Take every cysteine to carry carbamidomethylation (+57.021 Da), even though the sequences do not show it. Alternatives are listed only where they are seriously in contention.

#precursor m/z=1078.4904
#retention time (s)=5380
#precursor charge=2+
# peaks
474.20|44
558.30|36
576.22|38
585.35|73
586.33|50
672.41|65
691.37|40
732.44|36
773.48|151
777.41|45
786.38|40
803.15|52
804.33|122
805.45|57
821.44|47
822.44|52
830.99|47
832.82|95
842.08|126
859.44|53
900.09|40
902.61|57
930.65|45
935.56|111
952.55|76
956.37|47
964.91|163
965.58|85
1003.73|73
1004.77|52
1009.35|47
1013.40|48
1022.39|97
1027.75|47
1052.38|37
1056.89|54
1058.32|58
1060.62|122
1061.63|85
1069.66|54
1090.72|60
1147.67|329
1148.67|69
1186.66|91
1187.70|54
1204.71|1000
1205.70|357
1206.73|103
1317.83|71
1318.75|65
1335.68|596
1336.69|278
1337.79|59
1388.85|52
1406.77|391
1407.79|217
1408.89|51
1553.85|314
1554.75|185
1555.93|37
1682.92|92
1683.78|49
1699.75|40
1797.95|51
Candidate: LNMDEFAMGGSTETSYFKK
How sure: 0.99
Intensity explained: 73% | Backbone bonds with an ion: 14 of 18 | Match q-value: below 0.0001 | From protein: Glutamyl-tRNA(Gln) amidotransferase subunit A (gatA, A6QIC8) | Protein positions: 122-140 | Organism: Staphylococcus aureus
Assigned peaks: b4 474.20, y5 672.41, b6-H2O 732.44, y6 773.48, b7-NH3 804.33, b7-NH3+i 805.45, b7 821.44, y15^2 842.08, y7 902.61, b8-NH3 935.56, b8 952.55, y17^2 964.91, y8 1003.73, y8+i 1004.77, y18^2 1022.39, precursor-H2O^2 1069.66, y9 1090.72, y10 1147.67, y10+i 1148.67, y11-H2O 1186.66, y11 1204.71, y11+i 1205.70, y12-H2O 1317.83, y12 1335.68, y12+i 1336.69, y13-H2O 1388.85, y13 1406.77, y13+i 1407.79, y14 1553.85, y15 1682.92, y15+i 1683.78, y16 1797.95

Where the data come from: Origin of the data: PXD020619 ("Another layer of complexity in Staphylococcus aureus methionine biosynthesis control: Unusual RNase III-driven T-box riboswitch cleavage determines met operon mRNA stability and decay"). Taxon: Staphylococcus aureus subsp. aureus str. Newman. Recorded for this sample: strain: Newman; material: cells; medium: chemically defined medium without methionine; treatment: methionine addition after methionine deprivation; dose: 10 mM methionine; time: 240 min after methionine addition; method: Orbitrap Elite, label-free. The digesting enzyme was trypsin. The experiment used CID for fragmentation. Fragment m/z values are accurate only to about 0.5.